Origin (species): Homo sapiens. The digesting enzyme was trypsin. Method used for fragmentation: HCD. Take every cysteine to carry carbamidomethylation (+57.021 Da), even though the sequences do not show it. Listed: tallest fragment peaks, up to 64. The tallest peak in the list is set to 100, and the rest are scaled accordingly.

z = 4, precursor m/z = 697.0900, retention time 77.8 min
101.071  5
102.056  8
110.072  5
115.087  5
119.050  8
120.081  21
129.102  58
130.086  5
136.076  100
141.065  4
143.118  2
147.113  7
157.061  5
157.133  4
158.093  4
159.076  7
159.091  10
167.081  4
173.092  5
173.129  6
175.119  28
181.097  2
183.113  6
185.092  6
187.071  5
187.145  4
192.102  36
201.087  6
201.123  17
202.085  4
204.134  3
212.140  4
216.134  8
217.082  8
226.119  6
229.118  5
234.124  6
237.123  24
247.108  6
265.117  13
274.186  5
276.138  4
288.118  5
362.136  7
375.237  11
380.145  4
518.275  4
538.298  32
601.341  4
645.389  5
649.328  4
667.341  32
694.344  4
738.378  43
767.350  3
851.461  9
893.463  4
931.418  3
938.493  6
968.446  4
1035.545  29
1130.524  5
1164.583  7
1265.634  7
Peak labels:
mz,ion
102.056,E immonium
136.076,Y immonium
158.093,y1-NH3
159.076,int DA-CO
167.081,int PS-H2O
173.092,int AT
173.129,int SI-CO
175.119,y1
183.113,int SI-H2O
185.092,int PS
187.071,int DA
201.087,int AE
201.123,int SI
216.134,int SK
217.082,int TD
237.123,a2
247.108,b2-H2O
265.117,b2
274.186,y2
276.138,int M[+15.9949]K
288.118,int TDA
362.136,b3-H2O
375.237,y3
380.145,b3
518.275,y9^2
538.298,y4
649.328,y5-H2O
667.341,y5
738.378,y6
767.350,b7
851.461,y7
938.493,y8
1035.545,y9
1164.583,y10
1265.634,y11
Candidate sequences:
* YTDATSKYESVM[+15.9949]KTEPSIAEYTVR, 0.99
Modifications: oxidation on M12
Chemical formula: C121H189N29O44S
Mass error: +5.2 ppm
From protein: DnaJ homolog subfamily C member 3 (DNAJC3, Q13217)
Taxon: Homo sapiens
Residues whose order the peaks leave open: Y1-T2, A4-K7, Y8-K13